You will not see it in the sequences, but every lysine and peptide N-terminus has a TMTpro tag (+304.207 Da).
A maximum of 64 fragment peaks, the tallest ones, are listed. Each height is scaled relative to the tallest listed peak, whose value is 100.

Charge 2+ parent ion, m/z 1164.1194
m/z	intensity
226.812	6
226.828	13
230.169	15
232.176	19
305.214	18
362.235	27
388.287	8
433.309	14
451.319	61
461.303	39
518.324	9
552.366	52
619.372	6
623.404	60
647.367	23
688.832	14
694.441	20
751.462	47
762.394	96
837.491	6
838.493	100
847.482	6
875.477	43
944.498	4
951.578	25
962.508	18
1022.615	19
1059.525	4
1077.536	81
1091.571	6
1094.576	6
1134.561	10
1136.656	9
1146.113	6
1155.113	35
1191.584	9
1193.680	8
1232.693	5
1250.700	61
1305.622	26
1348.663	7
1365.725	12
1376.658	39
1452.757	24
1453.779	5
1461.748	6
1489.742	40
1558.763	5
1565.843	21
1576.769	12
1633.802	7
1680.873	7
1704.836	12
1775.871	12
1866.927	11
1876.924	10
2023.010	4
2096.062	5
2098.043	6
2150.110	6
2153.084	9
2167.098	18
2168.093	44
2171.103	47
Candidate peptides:
1. GVGEDISDGGNAISGAATK, probability 99%
Modified residues: only the fixed ones | Formula: C85[13C]14H165N23[15N]4O36 | Theoretical neutral mass: 2326.2262 Da | Error: -0.8 ppm | Share of listed intensity explained: 83% | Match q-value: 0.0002 | Observed mass: 2326.224 Da | Residues whose order the peaks leave open: none
Identified fragments: 305.21 whole tag, 362.24 b1, 433.31 a2, 451.32 y1, 461.30 b2, 518.32 b3, 552.37 y2, 619.37 a4, 623.40 y3, 647.37 b4, 694.44 y4, 751.46 y5, 762.39 b5, 838.49 y6, 847.48 a6, 875.48 b6, 944.50 b7-H2O, 951.58 y7, 962.51 b7, 1022.62 y8, 1059.53 b8-H2O, 1077.54 b8, 1134.56 b9, 1136.66 y9, 1155.11 precursor-H2O++, 1191.58 b10, 1193.68 y10, 1232.69 y11-H2O, 1250.70 y11, 1305.62 b11, 1348.66 a12, 1365.73 y12, 1376.66 b12, 1452.76 y13, 1461.75 a13, 1489.74 b13, 1558.76 b14-H2O, 1565.84 y14, 1576.77 b14, 1633.80 b15, 1680.87 y15, 1704.84 b16, 1775.87 b17, 1866.93 y17, 1876.92 b18

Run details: Proteins were subjected to digestion with trypsin. Acquisition instrument: Orbitrap Fusion Lumos.